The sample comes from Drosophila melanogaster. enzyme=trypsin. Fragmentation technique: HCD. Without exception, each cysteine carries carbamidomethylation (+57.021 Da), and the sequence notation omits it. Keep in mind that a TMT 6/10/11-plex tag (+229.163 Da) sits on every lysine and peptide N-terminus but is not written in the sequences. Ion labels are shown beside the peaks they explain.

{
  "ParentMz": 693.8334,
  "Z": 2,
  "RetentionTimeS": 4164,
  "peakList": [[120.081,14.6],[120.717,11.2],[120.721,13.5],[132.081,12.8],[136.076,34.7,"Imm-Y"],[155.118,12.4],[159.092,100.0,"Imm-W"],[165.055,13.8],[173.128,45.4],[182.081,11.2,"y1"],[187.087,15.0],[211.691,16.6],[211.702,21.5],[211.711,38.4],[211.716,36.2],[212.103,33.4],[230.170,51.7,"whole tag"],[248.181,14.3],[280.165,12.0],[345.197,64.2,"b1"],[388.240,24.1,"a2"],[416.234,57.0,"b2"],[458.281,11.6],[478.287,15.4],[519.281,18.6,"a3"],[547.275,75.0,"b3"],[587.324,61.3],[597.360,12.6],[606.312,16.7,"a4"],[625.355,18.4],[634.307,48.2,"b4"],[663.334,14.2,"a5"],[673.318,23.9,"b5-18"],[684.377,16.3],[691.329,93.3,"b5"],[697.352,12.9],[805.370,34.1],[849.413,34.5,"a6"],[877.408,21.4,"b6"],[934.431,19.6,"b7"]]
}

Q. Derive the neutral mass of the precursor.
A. 1385.652 Da, the result of (m/z minus 1.00728) times 2.

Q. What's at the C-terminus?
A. Y (tyrosine).

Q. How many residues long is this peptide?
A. Peptide length = 11 residues.

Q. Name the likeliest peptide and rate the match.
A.
#1 DAMSGWGATVY [confident, 99%]